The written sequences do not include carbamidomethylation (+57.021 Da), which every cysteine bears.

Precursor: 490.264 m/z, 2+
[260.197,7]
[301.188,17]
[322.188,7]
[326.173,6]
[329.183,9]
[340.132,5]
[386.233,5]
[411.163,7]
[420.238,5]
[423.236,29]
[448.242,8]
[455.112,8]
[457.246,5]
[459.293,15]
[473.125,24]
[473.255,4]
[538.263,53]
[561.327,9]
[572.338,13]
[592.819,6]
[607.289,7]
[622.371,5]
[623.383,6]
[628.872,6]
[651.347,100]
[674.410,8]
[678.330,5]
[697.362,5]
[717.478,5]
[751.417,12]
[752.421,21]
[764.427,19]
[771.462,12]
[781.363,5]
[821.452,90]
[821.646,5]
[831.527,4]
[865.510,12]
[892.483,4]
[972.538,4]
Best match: SAGLLDTFR
Posterior probability: 0.99
Modifications: none; Chemical formula: C43H70N12O14; Intensity explained: 58%; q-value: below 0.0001; Protein's organism: Myxococcus xanthus; Observed mass: 978.513 Da
Peak identities: 301.188 [a4]; 322.188 [y2]; 326.173 [y5++]; 329.183 [b4]; 423.236 [y3]; 538.263 [y4]; 651.347 [y5]; 764.427 [y6]; 821.452 [y7]; 892.483 [y8]
Probably co-isolated: SHDALTAPLLSVDK (3+, m/z 489.60): 411.163 [b4]; 448.242 [y4]; 561.327 [y5]; 674.410 [y6]; 771.462 [y7]

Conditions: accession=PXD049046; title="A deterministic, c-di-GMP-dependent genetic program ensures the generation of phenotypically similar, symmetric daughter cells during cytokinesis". The sample is from Myxococcus xanthus. Conditions of this sample: material: cells; treatment: biotin 100 µM and cephalexin 35 µg/ml; time: 4 h; medium: 1% CTT liquid medium; extract: streptavidin enrichment of biotinylated proteins, on-bead tryptic digest. The digest was prepared with trypsin. The mass spectrometer used was Orbitrap Exploris 480, with HCD as the fragmentation method.